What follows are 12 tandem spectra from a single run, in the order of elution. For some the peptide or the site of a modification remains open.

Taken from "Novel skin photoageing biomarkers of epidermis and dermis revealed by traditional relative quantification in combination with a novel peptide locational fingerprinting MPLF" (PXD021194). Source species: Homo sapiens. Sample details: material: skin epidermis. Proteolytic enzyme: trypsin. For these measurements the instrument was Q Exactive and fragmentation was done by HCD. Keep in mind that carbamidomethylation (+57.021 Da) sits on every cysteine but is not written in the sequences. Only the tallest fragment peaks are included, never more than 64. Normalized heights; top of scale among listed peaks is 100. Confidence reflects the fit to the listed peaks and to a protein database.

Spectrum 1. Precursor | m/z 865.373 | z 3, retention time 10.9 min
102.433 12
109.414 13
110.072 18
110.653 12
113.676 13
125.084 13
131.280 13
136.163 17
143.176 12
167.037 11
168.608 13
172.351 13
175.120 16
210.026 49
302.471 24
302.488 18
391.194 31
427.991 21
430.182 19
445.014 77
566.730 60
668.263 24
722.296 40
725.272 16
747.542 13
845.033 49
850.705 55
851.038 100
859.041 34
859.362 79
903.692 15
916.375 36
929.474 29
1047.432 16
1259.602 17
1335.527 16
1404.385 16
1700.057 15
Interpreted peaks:
175.120,y1
391.194,y3
722.296,y6
859.362,y7
430.182,y7^2+
916.375,y8
566.730,y10^2+
725.272,y13^2+
1259.602,b12
859.041,prec-18^3+
110.072,Imm-H
Best candidate: TSRPRGSSVSQ(+0.98)DSDSEGHSEDSER isolated at M+1
Certainty: probable
PTMs: deamidation on Q11
Backbone bonds with an ion: 8 of 23
Organism: Homo sapiens

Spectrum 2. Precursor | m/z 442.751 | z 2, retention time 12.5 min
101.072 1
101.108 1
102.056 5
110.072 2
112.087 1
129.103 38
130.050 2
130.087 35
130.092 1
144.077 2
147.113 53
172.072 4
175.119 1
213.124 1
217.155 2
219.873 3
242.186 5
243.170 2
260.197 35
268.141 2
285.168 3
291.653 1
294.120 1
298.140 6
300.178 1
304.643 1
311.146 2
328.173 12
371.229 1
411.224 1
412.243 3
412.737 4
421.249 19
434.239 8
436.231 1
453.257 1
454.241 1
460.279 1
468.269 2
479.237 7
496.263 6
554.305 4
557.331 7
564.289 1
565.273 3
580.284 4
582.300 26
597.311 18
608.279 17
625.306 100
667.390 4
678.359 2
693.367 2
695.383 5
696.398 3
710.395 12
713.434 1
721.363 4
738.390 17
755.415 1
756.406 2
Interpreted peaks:
147.113,y1
260.197,y2
460.279,y4
557.331,y5
713.434,y6
172.072,b1
328.173,b2
496.263,b4
625.306,b5
738.390,b6
129.103,y1-18
130.087,y1-17
242.186,y2-18
243.170,y2-17
371.229,y3-18
311.146,b2-17
479.237,b4-17
608.279,b5-17
304.643,b5-17^2+
721.363,b6-17
144.077,a1
300.178,a2
468.269,a4
597.311,a5
710.395,a6
434.239,prec-17^2+
298.140,int PAE
411.224,int PAEI
454.241,int RPAE
101.072,Imm-Q
101.108,Imm-K
102.056,Imm-E
112.087,Imm-R-17
Best candidate: (+43.01)-QRPAEIK
Certainty: probable
PTMs: carbamylation on the N-terminus
Backbone bonds with an ion: 6 of 6
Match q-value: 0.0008
Organism: Homo sapiens

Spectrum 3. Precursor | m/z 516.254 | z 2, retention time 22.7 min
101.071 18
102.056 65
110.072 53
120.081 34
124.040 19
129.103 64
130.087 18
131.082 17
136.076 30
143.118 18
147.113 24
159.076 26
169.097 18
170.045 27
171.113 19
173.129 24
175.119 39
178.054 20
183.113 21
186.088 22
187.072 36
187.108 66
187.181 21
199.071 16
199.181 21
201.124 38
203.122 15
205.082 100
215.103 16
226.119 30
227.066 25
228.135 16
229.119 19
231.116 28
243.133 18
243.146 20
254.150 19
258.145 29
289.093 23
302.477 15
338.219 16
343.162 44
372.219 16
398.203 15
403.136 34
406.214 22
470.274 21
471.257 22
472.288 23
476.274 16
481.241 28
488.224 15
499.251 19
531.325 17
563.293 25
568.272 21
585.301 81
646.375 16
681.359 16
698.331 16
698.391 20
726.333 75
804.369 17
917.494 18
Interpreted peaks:
205.082,y2
243.146,b2
470.274,b4
585.301,b5
698.391,b6
187.072,y2-18
226.119,b2-17
338.219,b3-18
568.272,b5-17
681.359,b6-17
343.162,int LND
471.257,int KLND
102.056,Imm-E
Best candidate: NKLNDLEDA
Certainty: confident
PTMs: none
Backbone bonds with an ion: 5 of 8
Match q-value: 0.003
Organism: Homo sapiens

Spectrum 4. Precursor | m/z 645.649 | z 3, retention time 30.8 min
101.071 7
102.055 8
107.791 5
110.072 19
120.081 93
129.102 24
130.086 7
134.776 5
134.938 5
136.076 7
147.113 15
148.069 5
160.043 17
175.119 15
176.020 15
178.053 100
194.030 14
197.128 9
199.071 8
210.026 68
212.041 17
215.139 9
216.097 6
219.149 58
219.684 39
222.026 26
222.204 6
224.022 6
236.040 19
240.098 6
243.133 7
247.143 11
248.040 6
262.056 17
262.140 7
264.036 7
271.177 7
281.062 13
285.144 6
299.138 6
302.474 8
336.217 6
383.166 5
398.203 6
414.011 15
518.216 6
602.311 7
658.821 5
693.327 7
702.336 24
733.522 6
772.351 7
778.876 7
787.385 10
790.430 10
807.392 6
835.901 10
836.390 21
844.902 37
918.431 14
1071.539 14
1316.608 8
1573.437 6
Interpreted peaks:
147.113,y1
262.140,y2
790.430,y7
1071.539,y10
1316.608,y12
658.821,y12^2+
702.336,y13^2+
787.385,y15^2+
844.902,y16^2+
918.431,y17^2+
247.143,b2
129.102,y1-18
130.086,y1-17
693.327,y13-18^2+
778.876,y15-17^2+
835.901,y16-18^2+
836.390,y16-17^2+
772.351,b15-17^2+
219.149,a2
383.166,int GSHT
102.055,Imm-E
110.072,Imm-H
120.081,Imm-F
Best candidate: VFN(+0.98)GLSNMGSHTGKELDK
Certainty: probable
PTMs: deamidation on N3
Backbone bonds with an ion: 9 of 17
Organism: Homo sapiens

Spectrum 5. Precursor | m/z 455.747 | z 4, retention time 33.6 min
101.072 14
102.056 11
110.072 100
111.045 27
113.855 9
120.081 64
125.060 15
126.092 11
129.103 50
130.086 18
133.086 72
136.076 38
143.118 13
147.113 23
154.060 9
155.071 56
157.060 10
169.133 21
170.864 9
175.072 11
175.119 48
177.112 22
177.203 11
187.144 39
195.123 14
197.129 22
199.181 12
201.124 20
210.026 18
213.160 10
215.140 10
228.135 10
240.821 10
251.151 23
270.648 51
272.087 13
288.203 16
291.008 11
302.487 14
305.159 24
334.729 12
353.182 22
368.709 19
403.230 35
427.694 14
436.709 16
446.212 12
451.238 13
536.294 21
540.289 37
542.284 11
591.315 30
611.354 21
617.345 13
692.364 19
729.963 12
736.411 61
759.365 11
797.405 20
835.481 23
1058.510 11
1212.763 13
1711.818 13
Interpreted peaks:
175.119,y1
403.230,y3
540.289,y4
270.648,y4^2+
736.411,y6
368.709,y6^2+
835.481,y7
542.284,b9^2+
427.694,b7-17^2+
451.238,prec-17^4+
101.072,Imm-Q
110.072,Imm-H
120.081,Imm-F
Best candidate: KDSQQFHLVPVHLDR isolated at M+1
Certainty: probable
PTMs: none
Backbone bonds with an ion: 5 of 14
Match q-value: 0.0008
Organism: Homo sapiens

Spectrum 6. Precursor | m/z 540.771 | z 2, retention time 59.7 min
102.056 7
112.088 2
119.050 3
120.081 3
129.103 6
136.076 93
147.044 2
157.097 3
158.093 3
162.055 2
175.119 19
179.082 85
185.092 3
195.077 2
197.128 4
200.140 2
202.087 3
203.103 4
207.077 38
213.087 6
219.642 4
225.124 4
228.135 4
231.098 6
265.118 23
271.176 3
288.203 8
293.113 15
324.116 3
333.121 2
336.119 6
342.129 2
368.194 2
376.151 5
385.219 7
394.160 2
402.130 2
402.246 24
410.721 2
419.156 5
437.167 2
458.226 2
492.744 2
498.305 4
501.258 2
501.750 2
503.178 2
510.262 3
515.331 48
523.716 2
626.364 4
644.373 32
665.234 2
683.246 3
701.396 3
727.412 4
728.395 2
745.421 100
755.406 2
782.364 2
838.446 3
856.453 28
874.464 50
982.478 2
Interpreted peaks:
175.119,y1
288.203,y2
402.246,y3
515.331,y4
644.373,y5
745.421,y6
874.464,y7
207.077,b1
336.119,b2
437.167,b3
158.093,y1-17
271.176,y2-17
385.219,y3-17
498.305,y4-17
626.364,y5-18
727.412,y6-18
728.395,y6-17
856.453,y7-18
419.156,b3-18
179.082,a1
200.140,int LN-28
203.103,int ET-28
213.087,int ET-18
228.135,int LN
231.098,int ET
458.226,int TELN
102.056,Imm-E
112.088,Imm-R-17
136.076,Imm-Y
Best candidate: (+43.01)-YETELNLR
Certainty: probable
PTMs: carbamylation on the N-terminus
Backbone bonds with an ion: 7 of 7
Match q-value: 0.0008
Organism: Homo sapiens

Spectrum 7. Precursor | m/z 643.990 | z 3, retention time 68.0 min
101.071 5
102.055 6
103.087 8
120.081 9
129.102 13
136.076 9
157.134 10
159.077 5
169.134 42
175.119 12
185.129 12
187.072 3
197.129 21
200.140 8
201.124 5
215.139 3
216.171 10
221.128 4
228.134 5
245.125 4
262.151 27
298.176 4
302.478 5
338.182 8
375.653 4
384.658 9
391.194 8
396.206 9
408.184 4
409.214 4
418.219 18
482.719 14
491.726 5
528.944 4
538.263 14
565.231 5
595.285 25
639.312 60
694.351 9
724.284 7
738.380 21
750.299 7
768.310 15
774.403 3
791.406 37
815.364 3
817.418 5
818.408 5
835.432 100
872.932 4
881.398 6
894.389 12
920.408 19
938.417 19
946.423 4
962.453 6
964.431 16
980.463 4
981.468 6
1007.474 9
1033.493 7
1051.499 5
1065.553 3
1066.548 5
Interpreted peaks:
175.119,y1
262.151,y2
391.194,y3
538.263,y4
639.312,y5
738.380,y6
835.432,y7
418.219,y7^2+
185.129,b2
768.310,b7
881.398,b8
245.125,y2-17
817.418,y7-18
818.408,y7-17
409.214,y7-18^2+
750.299,b7-18
964.431,b9-18
157.134,a2
169.134,int PV-28
197.129,int PV
201.124,int VT
215.139,int IT
298.176,int PVT
101.071,Imm-Q
102.055,Imm-E
120.081,Imm-F
Best candidate: LATQSNEITIPVTFESR with an aluminium ion in place of three protons (+23.958 Da); the site is not settled
Certainty: probable
Organism: Homo sapiens

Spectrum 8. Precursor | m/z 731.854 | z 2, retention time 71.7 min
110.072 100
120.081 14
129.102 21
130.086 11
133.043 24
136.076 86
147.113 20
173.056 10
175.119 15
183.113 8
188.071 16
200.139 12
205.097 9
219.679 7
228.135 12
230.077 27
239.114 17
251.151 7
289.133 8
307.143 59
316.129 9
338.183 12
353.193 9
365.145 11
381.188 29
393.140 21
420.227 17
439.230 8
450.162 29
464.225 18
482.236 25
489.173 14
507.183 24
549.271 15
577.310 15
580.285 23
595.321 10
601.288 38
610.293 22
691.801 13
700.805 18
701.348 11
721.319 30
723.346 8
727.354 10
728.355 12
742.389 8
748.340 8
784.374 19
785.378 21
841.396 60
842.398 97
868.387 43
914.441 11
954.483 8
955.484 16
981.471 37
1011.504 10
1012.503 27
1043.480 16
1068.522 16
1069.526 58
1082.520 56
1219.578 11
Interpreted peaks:
147.113,y1
307.143,y2
420.227,y3
549.271,y4
721.319,y6
868.387,y7
981.471,y8
1082.520,y9
1219.578,y10
610.293,y10^2+
381.188,b3
482.236,b4
595.321,b5
742.389,b6
914.441,b8
1043.480,b9
129.102,y1-18
130.086,y1-17
289.133,y2-18
601.288,y10-18^2+
464.225,b4-18
577.310,b5-18
353.193,a3
723.346,prec-17^2+
173.056,int GD
205.097,int FG
239.114,int HT
251.151,int LH
110.072,Imm-H
120.081,Imm-F
133.043,Imm-C(cam)
Best candidate: (+43.01)-SLHTLFGDELCK
Certainty: likely

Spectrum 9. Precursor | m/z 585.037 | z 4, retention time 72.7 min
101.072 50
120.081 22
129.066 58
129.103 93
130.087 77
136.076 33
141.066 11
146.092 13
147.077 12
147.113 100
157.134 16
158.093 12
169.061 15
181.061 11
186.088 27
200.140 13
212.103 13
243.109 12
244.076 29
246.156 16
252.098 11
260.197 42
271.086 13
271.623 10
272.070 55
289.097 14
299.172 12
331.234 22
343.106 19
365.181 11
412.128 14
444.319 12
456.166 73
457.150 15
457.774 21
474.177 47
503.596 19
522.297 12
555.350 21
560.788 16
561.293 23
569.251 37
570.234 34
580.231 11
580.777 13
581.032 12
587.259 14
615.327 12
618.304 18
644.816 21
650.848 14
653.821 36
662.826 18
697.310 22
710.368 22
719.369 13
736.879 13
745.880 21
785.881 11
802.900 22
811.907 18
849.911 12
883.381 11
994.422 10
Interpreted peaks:
147.113,y1
260.197,y2
331.234,y3
444.319,y4
457.774,y8^2+
522.297,y9^2+
662.826,y12^2+
719.369,y13^2+
503.596,y14^3+
811.907,y15^2+
289.097,b2
474.177,b4
587.259,b5
129.103,y1-18
130.087,y1-17
555.350,y5-18
618.304,y11-18^2+
653.821,y12-18^2+
710.368,y13-18^2+
745.880,y14-18^2+
802.900,y15-18^2+
271.086,b2-18
272.070,b2-17
343.106,b3-17
456.166,b4-18
457.150,b4-17
569.251,b5-18
570.234,b5-17
697.310,b6-18
883.381,b8-17
101.072,a1
580.777,prec-17^4+
158.093,int AN-28
186.088,int AN
243.109,int QN
299.172,int ANL
581.032,prec-17^4+ M+1
Best candidate: QCANLQNAIADAEQRGELALK + an aluminium ion in place of three protons (+23.958 Da) (site open)
Certainty: probable
Organism: Homo sapiens

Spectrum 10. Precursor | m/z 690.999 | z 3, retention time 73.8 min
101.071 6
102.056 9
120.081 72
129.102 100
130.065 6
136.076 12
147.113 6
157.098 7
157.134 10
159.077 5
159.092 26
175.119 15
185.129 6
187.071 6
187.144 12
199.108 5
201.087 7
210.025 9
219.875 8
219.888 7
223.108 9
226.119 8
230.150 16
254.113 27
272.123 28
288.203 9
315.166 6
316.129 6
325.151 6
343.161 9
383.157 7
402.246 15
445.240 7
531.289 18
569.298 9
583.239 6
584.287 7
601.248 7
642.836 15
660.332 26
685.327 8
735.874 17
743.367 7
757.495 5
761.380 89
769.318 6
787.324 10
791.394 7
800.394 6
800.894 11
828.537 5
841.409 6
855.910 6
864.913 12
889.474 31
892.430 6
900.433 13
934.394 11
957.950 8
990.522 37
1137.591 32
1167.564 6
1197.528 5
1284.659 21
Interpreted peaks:
175.119,y1
402.246,y3
531.289,y4
660.332,y5
761.380,y6
889.474,y7
445.240,y7^2+
990.522,y8
1137.591,y9
569.298,y9^2+
1284.659,y10
642.836,y10^2+
735.874,y11^2+
800.394,y12^2+
864.913,y13^2+
900.433,y14^2+
957.950,y15^2+
157.098,b1
272.123,b2
343.161,b3
601.248,b5
787.324,b6
934.394,b7
743.367,y6-18
791.394,y12-18^2+
855.910,y13-18^2+
254.113,b2-18
325.151,b3-18
583.239,b5-18
769.318,b6-18
129.102,a1
315.166,a3
685.327,prec-17^3+
159.077,int DA-28
187.071,int DA
201.087,int AE
230.150,int TK
316.129,int EW
102.056,Imm-E
120.081,Imm-F
159.092,Imm-W
800.894,y12^2+ M+1
Best candidate: (+27.99)-KDAEEWFFTKTEELNR
Certainty: probable
PTMs: formylation on the N-terminus
Backbone bonds with an ion: 14 of 15
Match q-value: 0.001
Organism: Homo sapiens

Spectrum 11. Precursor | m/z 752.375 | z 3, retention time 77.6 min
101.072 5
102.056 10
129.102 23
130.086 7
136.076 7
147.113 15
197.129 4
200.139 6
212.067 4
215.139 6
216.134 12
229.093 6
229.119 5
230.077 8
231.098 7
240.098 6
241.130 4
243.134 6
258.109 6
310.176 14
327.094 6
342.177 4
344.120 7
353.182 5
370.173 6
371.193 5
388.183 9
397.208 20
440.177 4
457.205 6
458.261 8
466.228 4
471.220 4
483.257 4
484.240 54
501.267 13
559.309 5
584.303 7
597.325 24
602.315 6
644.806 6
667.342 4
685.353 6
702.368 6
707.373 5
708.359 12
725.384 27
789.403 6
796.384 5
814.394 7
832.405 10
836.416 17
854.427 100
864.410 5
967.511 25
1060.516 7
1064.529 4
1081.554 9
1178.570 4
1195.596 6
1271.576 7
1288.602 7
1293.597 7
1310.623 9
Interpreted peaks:
147.113,y1
310.176,y2
397.208,y3
484.240,y4
597.325,y5
725.384,y6
854.427,y7
967.511,y8
1081.554,y9
1195.596,y10
1310.623,y11
388.183,b3
501.267,b4
602.315,b5
832.405,b7
1060.516,b9
1288.602,b11
644.806,b11^2+
129.102,y1-18
130.086,y1-17
466.228,y4-18
707.373,y6-18
708.359,y6-17
836.416,y7-18
1064.529,y9-17
1178.570,y10-17
1293.597,y11-17
241.130,b2-18
370.173,b3-18
483.257,b4-18
584.303,b5-18
685.353,b6-18
814.394,b7-18
1271.576,b11-17
197.129,int LT-18
215.139,int LT
229.093,int NN
229.119,int ID
230.077,int DN
231.098,int TE
240.098,int EQ-18
243.134,int EL
258.109,int EQ
342.177,int NNI
344.120,int DNN
353.182,int IEQ-18
371.193,int IEQ
457.205,int IDNN
471.220,int NNIE
101.072,Imm-Q
102.056,Imm-E
136.076,Imm-Y
Best candidate: (+43.01)-SKELTTEIDNNIEQISSYK
Certainty: possible
Next best: SK(+43.01)ELTTEIDNNIEQISSYK (unlikely)
Localization is not certain.

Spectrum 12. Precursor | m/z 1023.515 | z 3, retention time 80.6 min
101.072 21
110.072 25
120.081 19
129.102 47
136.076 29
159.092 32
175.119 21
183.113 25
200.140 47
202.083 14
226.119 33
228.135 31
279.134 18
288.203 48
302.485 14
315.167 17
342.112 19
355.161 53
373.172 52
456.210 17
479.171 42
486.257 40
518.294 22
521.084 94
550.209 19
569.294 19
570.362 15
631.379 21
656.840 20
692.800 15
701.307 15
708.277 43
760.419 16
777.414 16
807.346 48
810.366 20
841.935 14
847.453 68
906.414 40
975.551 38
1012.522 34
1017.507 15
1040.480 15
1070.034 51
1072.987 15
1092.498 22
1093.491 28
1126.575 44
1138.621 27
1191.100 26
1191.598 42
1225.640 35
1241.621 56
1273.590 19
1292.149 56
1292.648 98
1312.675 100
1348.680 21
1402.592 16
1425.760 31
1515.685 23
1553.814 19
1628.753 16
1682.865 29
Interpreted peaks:
175.119,y1
288.203,y2
518.294,y4
631.379,y5
760.419,y6
847.453,y7
975.551,y8
1138.621,y9
1225.640,y10
1312.675,y11
656.840,y11^2+
1425.760,y12
1553.814,y13
777.414,y13^2+
1682.865,y14
841.935,y14^2+
1012.522,y17^2+
1070.034,y18^2+
1126.575,y19^2+
1191.100,y20^2+
1241.621,y21^2+
1292.149,y22^2+
1348.680,y23^2+
373.172,b3
486.257,b4
1273.590,b11
226.119,b2-18
355.161,b3-18
569.294,b5-18
1017.507,prec-18^3+
200.140,int NI-28
228.135,int NI
101.072,Imm-Q
136.076,Imm-Y
1191.598,y20^2+ M+1
1292.648,y22^2+ M+1
Best candidate: (+27.99)-SKELTTEIDNNIEQISSYKSEITELR
Certainty: probable
Next best: SK(+27.99)ELTTEIDNNIEQISSYKSEITELR (unlikely)
Localization is not certain.
PTMs: formylation on the N-terminus
Backbone bonds with an ion: 21 of 25
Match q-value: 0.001
Organism: Homo sapiens